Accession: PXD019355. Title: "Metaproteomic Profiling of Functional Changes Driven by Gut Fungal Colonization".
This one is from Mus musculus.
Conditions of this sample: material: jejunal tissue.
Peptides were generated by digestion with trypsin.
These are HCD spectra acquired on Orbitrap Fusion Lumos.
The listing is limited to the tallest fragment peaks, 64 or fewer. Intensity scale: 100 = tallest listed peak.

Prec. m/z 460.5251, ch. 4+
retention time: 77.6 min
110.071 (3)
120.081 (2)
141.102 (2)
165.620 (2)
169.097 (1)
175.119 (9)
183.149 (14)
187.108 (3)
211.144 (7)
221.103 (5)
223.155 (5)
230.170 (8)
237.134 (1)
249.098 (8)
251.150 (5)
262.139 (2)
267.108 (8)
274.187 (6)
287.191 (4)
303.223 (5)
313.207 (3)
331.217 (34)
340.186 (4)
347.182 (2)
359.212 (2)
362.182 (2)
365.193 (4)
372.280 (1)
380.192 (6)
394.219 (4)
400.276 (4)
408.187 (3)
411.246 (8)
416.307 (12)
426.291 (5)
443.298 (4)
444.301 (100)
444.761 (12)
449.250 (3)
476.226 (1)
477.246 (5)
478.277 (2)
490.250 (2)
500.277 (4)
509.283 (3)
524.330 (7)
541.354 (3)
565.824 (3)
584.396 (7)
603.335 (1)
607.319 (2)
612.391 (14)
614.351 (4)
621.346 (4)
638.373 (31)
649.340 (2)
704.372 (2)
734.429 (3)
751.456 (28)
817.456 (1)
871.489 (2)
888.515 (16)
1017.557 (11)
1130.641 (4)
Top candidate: (tmt)-TLPAPLEHINLHVR
Certainty: very strong, 99%
Modifications: a TMT 6/10/11-plex tag on the N-terminus
Elemental formula: C81[13C]4H140N23[15N]O21
Monoisotopic mass: 1838.0729 Da
Precursor mass error: -0.9 ppm
Matched intensity: 90%
Backbone bonds with an ion: 13 of 13
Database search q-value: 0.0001
Precursor neutral mass: 1838.071 Da
Matched peaks: y1 175.119; y2 274.187; y3 411.246; y4 524.330; y5 638.373; y6 751.456; y7 888.515; y7++ 444.761; y8 1017.557; y8++ 509.283; y9 1130.641; y9++ 565.824; y10++ 614.351; b1 331.217; b2 444.301; b3 541.354; b4 612.391; y3-NH3 394.219; y5-NH3 621.346; y6-NH3 734.429; y7-NH3 871.489; y8-H2O++ 500.277; b2-H2O 426.291; a1 303.223; a2 416.307; a4 584.396; internal-PA-CO 141.102; internal-PA 169.097; internal-LP-CO 183.149; internal-LP 211.144; internal-HI-CO 223.155; internal-HV 237.134; internal-EH-H2O 249.098; internal-HI 251.150; internal-EH 267.108; internal-PLE 340.186; internal-LEH-H2O 362.182; internal-HIN 365.193; internal-LEH 380.192; internal-PLEH 477.246; internal-HINL 478.277; internal-PLEHIN 704.372; H immonium 110.071; whole tag 230.170